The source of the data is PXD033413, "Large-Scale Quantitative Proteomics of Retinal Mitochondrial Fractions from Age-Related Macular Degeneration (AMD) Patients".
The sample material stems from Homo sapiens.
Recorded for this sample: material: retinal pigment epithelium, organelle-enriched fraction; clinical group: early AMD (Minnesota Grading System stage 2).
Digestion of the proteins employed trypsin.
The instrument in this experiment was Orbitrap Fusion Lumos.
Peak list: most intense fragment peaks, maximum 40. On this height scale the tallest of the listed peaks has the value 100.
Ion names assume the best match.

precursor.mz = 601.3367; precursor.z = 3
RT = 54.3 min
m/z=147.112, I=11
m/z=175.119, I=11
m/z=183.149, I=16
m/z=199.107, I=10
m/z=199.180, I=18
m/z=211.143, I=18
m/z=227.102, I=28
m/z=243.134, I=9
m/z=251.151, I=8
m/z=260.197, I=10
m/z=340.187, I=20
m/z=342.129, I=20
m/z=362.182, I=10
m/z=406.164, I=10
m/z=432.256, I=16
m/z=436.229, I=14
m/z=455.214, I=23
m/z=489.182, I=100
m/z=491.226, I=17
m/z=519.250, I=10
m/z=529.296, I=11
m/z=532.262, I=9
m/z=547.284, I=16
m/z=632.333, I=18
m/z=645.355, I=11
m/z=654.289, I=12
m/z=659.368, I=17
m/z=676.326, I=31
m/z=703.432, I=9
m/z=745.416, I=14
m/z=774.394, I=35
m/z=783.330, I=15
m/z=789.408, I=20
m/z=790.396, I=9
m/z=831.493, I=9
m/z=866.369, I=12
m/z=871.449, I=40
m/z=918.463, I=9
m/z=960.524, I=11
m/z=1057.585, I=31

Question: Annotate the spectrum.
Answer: y1 (147.112) | y2 (260.197) | y6 (703.432) | y7 (831.493) | y8 (960.524) | y9 (1057.585) | y9 2+ (529.296) | b5 (632.333) | b6 (745.416) | y11-H2O 2+ (645.355) | a2 (199.180) | int IPE (340.187) | int MHH (406.164) | int LMHH (519.250)

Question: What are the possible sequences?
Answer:
1) ILMHHIPEQTTQLLK, very high, 99%

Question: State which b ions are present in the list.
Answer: b5 and b6.

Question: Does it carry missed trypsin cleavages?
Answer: No missed cleavages.

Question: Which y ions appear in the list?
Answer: y1, y2, y6, y7, y8 and y9.